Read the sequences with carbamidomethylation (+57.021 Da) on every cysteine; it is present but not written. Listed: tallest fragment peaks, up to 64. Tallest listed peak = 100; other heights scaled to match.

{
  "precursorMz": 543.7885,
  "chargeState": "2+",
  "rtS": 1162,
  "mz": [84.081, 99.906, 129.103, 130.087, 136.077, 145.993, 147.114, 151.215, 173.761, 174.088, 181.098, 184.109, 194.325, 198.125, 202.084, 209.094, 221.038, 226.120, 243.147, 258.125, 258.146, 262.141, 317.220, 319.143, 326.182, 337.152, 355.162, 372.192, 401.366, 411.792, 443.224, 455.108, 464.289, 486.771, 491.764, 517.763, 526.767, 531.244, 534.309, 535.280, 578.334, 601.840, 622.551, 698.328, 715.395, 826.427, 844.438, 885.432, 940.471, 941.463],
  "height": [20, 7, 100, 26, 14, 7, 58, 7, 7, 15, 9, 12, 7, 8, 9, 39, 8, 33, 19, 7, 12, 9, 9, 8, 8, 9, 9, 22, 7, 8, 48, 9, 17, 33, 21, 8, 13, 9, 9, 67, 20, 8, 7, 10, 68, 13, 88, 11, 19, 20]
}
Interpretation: NKEHNFGLK [99%]
Elemental formula: C48H75N15O14
Error: +0.6 ppm
Share of listed intensity explained: 63%
Species: Prevotella intermedia
Measured neutral mass: 1085.562 Da
Residues whose order the peaks leave open: G7-L8
Identified fragments:
ion	m/z
immonium K-NH3	84.081
y1-H2O	129.103
y1-NH3	130.087
y1	147.114
b2-NH3	226.120
b2	243.147
internal KE	258.146
y3	317.220
internal NFG	319.143
b3-NH3	355.162
b3	372.192
y4	464.289
y8 2+	486.771
parent-NH3 2+	535.280
y5	578.334
y6	715.395
y7-H2O	826.427
y7	844.438
b8	940.471

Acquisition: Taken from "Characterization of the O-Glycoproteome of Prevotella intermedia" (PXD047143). The origin of the sample is Prevotella intermedia ATCC 25611 = DSM 20706. Recorded for this sample: strain: ATCC 25611. The protease here was trypsin. Which instrument? Orbitrap Fusion Lumos.